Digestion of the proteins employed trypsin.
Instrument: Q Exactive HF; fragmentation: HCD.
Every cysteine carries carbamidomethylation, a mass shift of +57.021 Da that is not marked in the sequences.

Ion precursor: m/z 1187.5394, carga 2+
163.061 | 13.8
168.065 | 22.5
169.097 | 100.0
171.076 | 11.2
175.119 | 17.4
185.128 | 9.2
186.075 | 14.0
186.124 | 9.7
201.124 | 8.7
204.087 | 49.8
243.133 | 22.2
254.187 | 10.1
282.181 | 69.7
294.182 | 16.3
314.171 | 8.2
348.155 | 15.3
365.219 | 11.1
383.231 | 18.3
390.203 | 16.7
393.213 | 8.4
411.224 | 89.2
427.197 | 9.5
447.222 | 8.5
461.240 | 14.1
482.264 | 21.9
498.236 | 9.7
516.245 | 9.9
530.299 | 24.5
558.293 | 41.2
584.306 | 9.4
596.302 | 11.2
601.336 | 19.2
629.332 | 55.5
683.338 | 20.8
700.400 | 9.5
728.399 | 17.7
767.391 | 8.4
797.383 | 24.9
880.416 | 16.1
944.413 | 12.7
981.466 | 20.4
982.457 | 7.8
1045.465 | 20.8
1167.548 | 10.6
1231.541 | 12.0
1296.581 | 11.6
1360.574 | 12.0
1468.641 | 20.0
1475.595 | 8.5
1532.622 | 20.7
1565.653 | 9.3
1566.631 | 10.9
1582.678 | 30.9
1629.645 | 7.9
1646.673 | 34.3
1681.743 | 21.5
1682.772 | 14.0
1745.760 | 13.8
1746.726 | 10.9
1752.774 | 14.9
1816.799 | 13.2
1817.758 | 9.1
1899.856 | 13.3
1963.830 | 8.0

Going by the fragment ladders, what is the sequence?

From precursor m/z 1187.5394 and charge 2+, the neutral mass comes to 2373.064 Da.

y series, read from the C-terminus, starting from water plus a proton (19.018):
y2 294.182: +275.164 = perhaps F + K (order unknown)
y4 482.264: +188.082 = perhaps S + T (order unknown)
y5 596.302: +114.038 = N
y6 683.338: +87.036 = S
y7 797.383: +114.045 = N
y8 944.413: +147.030 = M(+15.99)
y9 1045.465: +101.052 = T
y10 1231.541: +186.076 = W
y11 1360.574: +129.033 = E
y12 1475.595: +115.021 = D
y13 1532.622: +57.027 = G
y14 1646.673: +114.051 = N
y15 1745.760: +99.087 = V
y16 1816.799: +71.039 = A
Whole peptide (MH+) minus the last y ion: 557.27 = a gap of unknown composition

b series read N-terminus first; origin at a proton (1.007):
b2 169.097: +168.090 = perhaps A + P (order unknown)
b3 282.181: +113.084 = L/I
b4 411.224: +129.043 = E
b5 558.293: +147.069 = F
b6 629.332: +71.039 = A
b7 728.399: +99.067 = V

These steps get as far as <168.090>LEFAVNGDEWTM(ox)NSN<188.082><275.164>, leaving the gaps open. L = Leu or Ile.

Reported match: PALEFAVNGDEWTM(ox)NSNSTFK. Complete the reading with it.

- PA: calculated 168.090, observed 168.090
- ST: calculated 188.080, observed 188.082
- FK: calculated 275.163, observed 275.164
Calculated mass 2373.058 Da; observed 2373.064 Da.

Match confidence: very strong, 99%
Peak identities:
169.097,b2
185.128,int(AL)
243.133,int(LE)
254.187,a3
282.181,b3
294.182,y2
314.171,int(ALE)
348.155,int(EFA)
383.231,a4
390.203,int(LEF)
393.213,b4-H2O
411.224,b4
447.222,int(EFAV)
461.240,int(ALEF)
482.264,y4
530.299,a5
558.293,b5
596.302,y5
601.336,a6
629.332,b6
683.338,y6
700.400,a7
728.399,b7
797.383,y7
880.416,y8-CH4SO
944.413,y8
981.466,y9-CH4SO
1045.465,y9
1167.548,y10-CH4SO
1231.541,y10
1296.581,y11-CH4SO
1360.574,y11
1468.641,y13-CH4SO
1475.595,y12
1532.622,y13
1582.678,y14-CH4SO
1629.645,y14-NH3
1646.673,y14
1681.743,y15-CH4SO
1745.760,y15
1752.774,y16-CH4SO
1816.799,y16
1899.856,y17-CH4SO
1963.830,y17